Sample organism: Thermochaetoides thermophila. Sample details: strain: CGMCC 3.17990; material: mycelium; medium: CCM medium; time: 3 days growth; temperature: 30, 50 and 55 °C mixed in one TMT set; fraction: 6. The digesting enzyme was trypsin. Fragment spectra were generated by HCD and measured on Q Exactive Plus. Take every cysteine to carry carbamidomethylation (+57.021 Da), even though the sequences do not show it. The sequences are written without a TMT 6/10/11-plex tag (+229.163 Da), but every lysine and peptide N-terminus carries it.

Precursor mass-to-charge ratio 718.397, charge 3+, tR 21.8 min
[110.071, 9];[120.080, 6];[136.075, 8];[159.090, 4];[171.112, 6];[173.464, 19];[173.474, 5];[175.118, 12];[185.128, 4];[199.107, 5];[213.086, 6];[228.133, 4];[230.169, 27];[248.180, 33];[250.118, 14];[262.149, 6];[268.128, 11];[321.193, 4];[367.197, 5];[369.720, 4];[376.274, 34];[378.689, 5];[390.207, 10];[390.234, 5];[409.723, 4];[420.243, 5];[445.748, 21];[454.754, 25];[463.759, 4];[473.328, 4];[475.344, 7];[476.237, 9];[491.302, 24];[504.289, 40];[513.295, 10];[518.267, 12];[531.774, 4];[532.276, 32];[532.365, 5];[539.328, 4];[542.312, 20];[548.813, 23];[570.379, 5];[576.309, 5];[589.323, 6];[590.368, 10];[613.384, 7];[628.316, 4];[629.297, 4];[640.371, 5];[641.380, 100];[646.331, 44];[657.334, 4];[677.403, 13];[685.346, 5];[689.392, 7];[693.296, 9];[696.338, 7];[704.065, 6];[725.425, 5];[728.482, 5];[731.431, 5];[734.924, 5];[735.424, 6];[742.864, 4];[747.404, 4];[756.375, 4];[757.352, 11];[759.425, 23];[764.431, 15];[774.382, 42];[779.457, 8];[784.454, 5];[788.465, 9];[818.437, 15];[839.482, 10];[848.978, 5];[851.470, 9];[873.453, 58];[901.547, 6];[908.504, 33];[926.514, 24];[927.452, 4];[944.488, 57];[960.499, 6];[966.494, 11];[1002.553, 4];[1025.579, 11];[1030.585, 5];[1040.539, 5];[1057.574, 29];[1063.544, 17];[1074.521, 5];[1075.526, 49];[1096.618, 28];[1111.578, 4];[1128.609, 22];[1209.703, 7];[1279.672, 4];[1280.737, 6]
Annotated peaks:
  171.112 internal VA
  175.118 y1
  185.128 internal AL
  199.107 internal PT
  228.133 internal QV
  230.169 whole tag
  262.149 y2
  378.689 y7-H2O^2+
  390.207 y4
  518.267 y5
  542.312 b3
  613.384 a4
  628.316 y6-H2O
  629.297 y6-NH3
  641.380 b4
  646.331 y6
  756.375 y7-H2O
  757.352 y7-NH3
  774.382 y7
  839.482 b6
  873.453 y8
  908.504 b7-H2O
  926.514 b7
  944.488 y9
  1025.579 b8
  1040.539 y10-NH3
  1057.574 y10
  1096.618 b9
  1111.578 y11-NH3
  1128.609 y11
  1209.703 b10
  1280.737 b11
Candidates:
#1 PSQVPTSVALAVQQQGASR (99%)
Formula: C89[13C]4H158N27[15N]O30 | Intensity explained: 47% | Cleavages seen: 14 of 18 | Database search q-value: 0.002 | Organism: Chaetomium thermophilum | Measured neutral mass: 2152.169 Da | Stretches of unproven order: P1-Q3, P5-T6, G16-A17